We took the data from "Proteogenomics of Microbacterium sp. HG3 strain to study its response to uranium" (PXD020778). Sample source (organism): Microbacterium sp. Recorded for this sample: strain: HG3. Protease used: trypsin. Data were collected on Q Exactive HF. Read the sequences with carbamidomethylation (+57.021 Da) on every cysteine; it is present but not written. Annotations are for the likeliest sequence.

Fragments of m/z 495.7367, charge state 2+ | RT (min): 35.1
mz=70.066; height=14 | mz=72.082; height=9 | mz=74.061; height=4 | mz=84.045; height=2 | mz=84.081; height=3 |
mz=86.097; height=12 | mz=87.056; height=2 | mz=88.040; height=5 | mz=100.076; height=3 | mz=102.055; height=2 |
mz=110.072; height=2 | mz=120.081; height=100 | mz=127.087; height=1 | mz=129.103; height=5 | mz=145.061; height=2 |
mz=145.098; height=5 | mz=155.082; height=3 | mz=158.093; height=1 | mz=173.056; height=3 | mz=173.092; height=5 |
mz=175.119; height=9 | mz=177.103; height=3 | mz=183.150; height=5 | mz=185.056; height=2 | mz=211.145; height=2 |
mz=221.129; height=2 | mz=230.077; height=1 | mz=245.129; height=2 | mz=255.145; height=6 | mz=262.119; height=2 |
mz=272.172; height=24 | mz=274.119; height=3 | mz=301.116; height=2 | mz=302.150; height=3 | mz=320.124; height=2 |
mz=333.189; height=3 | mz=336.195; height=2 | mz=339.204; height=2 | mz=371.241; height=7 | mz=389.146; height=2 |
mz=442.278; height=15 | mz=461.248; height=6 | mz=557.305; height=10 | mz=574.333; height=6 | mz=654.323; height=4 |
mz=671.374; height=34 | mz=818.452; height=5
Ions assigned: y1 175.119, y2 272.172, y3 371.241, y4 442.278, y5 557.305, b2 173.056, b3 320.124, y1-NH3 158.093, y2-NH3 255.145, y6-NH3 654.323, a1 88.040, a2 145.061, internal-ND 230.077, internal-FN 262.119, internal-NDA 301.116, imm(P) 70.066, imm(V) 72.082, imm(N) 87.056, imm(F) 120.081
Shortlist:
1. DGFNDAVPR, 0.99
PTMs: none | Elemental formula: C42H63N13O15 | Theoretical neutral mass: 989.4567 Da | From protein: ATP-dependent zinc metalloprotease FtsH (ftsH, A0ACD4B7K3) | Precursor neutral mass: 989.459 Da
Probable second peptide in the scan: ATFPLQASR [z=2] - b2 173.092, y3 333.189, y4 461.248, y5 574.333, y7 818.452